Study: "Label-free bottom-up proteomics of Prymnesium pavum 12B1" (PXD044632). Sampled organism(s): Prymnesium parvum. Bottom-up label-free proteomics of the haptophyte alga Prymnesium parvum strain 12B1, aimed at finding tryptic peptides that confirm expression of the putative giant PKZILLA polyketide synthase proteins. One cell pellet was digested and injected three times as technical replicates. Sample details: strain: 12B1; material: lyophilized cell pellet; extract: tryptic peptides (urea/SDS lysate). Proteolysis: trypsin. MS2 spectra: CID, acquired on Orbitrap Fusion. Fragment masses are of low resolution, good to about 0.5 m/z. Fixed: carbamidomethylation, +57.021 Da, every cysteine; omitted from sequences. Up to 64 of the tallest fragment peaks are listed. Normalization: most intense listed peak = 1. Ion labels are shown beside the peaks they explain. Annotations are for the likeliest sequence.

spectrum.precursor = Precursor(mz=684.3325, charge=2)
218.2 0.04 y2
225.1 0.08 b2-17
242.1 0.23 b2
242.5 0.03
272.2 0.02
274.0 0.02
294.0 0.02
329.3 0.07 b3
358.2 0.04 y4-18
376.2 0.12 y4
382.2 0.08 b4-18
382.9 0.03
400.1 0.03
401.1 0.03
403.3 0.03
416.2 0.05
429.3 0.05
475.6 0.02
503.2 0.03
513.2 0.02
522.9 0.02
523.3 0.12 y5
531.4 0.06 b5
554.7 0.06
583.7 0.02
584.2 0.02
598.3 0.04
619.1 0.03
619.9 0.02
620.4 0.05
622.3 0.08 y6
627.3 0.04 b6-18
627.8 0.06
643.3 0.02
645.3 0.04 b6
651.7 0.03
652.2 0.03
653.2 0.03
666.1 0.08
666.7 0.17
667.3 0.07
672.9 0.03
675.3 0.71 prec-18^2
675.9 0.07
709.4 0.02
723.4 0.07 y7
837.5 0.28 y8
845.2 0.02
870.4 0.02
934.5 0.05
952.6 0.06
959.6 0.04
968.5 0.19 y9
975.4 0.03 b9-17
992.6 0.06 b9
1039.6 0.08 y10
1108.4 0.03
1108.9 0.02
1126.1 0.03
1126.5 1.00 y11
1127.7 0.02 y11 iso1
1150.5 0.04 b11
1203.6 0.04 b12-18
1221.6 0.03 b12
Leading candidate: IQSAMNTVM(+15.99)GTAK
Confidence: 0.99
PTMs: oxidation on M9
Calculated monoisotopic mass: 1366.6585 Da
Backbone bonds with an ion: 10 of 12
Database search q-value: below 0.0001
Species: Prymnesium parvum
Order not fixed by the main ion series: I1-Q2, G10-T11